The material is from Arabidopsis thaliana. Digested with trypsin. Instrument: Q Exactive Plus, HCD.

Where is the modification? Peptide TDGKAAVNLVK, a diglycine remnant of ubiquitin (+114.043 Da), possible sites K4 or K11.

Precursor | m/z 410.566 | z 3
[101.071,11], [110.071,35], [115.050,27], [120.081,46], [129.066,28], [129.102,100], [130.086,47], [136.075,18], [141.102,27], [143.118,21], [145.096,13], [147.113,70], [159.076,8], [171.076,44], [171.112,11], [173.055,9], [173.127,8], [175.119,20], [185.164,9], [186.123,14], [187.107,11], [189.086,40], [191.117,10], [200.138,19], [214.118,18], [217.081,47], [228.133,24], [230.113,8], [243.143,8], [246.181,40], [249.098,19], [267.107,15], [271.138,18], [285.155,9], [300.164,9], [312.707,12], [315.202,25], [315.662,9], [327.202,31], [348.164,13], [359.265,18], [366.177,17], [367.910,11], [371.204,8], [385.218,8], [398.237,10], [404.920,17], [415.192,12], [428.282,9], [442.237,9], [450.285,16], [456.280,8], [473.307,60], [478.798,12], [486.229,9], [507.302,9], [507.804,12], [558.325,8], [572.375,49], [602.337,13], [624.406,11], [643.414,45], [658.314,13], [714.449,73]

A fit to y1 at 147.113, y5 at 572.375 and y7 at 714.449 is obtained with K4 and not with K11. K4 carries the modification: TDGK[GG]AAVNLVK.

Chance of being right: 0.99
Assignments:
147.113  y1
246.181  y2
359.265  y3
473.307  y4
572.375  y5
643.414  y6
714.449  y7
478.798  y8(2+)
507.302  y9(2+)
217.081  b2
658.314  b6
129.102  y1-18
130.086  y1-17
456.280  y4-17
189.086  a2
285.155  int. AVN
327.202  int. VNL
371.204  int. GK[GG]A
385.218  int. K[GG]AA
398.237  int. AVNL
415.192  int. DGK[GG]
442.237  int. GK[GG]AA
486.229  int. DGK[GG]A